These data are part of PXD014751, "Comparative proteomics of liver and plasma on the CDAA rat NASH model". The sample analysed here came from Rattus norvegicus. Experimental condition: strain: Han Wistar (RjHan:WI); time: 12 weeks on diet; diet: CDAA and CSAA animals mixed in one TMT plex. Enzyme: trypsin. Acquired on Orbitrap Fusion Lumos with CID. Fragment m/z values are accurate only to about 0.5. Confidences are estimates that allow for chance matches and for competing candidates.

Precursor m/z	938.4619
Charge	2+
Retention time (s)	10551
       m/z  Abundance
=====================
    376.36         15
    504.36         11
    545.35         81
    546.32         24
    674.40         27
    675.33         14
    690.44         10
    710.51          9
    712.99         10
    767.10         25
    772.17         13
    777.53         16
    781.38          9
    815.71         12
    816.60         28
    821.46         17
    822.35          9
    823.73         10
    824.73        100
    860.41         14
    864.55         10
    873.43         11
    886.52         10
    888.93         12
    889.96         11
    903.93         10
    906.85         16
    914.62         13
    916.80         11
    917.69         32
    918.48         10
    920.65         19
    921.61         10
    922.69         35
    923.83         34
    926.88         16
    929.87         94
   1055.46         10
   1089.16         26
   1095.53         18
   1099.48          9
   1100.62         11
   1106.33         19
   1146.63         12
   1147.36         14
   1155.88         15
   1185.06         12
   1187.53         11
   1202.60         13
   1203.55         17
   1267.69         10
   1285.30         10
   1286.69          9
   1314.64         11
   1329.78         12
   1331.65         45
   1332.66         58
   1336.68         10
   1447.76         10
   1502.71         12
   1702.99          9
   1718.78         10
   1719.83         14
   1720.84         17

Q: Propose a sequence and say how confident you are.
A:
1. [+229.1629]-SLDEFDYSVSEISR: very high

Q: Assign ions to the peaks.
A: y4+ 504.36 | b3+ 545.35 | b3+ 13C 546.32 | b4+ 674.40 | b4+ 13C 675.33 | y6+ 690.44 | y7+ 777.53 | b5+ 821.46 | b5+ 13C 822.35 | prec-H2O++ 929.87 | y9+ 1055.46 | b7+ 1099.48 | y10+ 1202.60 | b9-H2O+ 1267.69 | y11-NH3+ 1314.64 | y11+ 1331.65

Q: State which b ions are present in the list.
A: b3, b4, b5 and b7.

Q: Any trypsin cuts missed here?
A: Missed sites: 0.

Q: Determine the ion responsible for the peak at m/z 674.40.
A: m/z 674.40 represents b4+, namely the first 4 residues (SLDE), charge 1+.

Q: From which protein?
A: Ubiquitin conjugation factor E4 A (Ube4a, Q6P7A2), residues 57 to 70.